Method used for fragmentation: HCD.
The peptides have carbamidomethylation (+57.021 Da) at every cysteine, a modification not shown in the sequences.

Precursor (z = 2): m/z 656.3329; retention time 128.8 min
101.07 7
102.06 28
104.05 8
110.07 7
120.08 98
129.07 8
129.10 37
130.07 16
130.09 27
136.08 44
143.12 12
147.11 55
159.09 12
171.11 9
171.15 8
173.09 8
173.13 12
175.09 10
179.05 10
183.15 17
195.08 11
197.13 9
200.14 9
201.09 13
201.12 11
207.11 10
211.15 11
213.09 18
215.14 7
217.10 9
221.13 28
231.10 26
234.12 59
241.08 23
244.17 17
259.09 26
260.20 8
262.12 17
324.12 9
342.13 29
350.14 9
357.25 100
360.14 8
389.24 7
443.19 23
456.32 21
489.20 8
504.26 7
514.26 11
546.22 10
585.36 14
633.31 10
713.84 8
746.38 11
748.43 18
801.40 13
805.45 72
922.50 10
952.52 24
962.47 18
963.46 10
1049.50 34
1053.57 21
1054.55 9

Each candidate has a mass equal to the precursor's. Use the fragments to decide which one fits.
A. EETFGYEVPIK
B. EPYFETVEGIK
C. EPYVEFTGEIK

The answer is A. Matches among the b and y ions: 11 for A, 3 for B and 4 for C.

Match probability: 99%
Identified fragments:
147.11,y1
260.20,y2
357.25,y3
456.32,y4
585.36,y5
748.43,y6
805.45,y7
952.52,y8
1053.57,y9
259.09,b2
360.14,b3
129.10,y1-H2O
130.09,y1-NH3
241.08,b2-H2O
342.13,b3-H2O
489.20,b4-H2O
546.22,b5-H2O
102.06,a1
231.10,a2
183.15,int. PI-CO
197.13,int. VP
211.15,int. PI
350.14,int. GYE
120.08,F immonium
136.08,Y immonium